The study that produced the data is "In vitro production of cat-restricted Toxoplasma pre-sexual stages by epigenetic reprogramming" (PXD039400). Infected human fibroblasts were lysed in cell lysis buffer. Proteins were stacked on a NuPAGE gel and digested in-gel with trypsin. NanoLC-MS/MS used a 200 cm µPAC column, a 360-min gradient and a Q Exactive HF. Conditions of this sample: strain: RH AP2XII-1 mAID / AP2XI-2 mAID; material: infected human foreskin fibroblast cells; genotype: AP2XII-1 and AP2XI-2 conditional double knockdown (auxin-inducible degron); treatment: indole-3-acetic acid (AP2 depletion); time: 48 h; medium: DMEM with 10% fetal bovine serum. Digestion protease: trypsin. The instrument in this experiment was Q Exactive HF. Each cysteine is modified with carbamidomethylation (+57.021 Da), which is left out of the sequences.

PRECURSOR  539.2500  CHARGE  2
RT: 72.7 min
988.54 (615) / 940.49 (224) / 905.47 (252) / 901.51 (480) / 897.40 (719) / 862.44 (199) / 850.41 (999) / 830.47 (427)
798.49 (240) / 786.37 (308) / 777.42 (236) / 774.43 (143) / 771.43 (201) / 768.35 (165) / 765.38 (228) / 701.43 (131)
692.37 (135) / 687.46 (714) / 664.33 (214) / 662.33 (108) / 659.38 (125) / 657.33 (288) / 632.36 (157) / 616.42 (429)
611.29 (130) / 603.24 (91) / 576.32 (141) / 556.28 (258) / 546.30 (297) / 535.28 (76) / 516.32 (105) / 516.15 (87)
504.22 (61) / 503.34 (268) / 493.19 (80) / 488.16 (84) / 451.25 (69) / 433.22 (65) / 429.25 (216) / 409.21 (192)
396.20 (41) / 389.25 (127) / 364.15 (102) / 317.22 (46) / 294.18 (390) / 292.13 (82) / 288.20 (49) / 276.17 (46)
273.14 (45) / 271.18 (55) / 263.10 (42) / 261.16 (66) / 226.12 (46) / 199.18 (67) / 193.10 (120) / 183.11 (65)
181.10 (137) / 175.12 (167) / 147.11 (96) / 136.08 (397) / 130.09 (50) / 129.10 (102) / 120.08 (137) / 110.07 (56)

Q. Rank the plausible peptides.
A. YQETFDFK - secure

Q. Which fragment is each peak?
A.
147.11: y1
294.18: y2
409.21: y3
556.28: y4
657.33: y5
786.37: y6
292.13: b2
129.10: y1-H2O
130.09: y1-NH3
276.17: y2-H2O
768.35: y6-H2O
897.40: y7-NH3
364.15: int(TFD)
493.19: int(ETFD)
120.08: imm. F
136.08: imm. Y

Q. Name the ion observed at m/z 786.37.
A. m/z 786.37 = y6; the last 6 residues (ETFDFK), charge 1+.

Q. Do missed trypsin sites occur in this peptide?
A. None were missed.

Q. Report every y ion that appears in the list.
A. y1, y2, y3, y4, y5 and y6.

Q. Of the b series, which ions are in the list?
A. b2.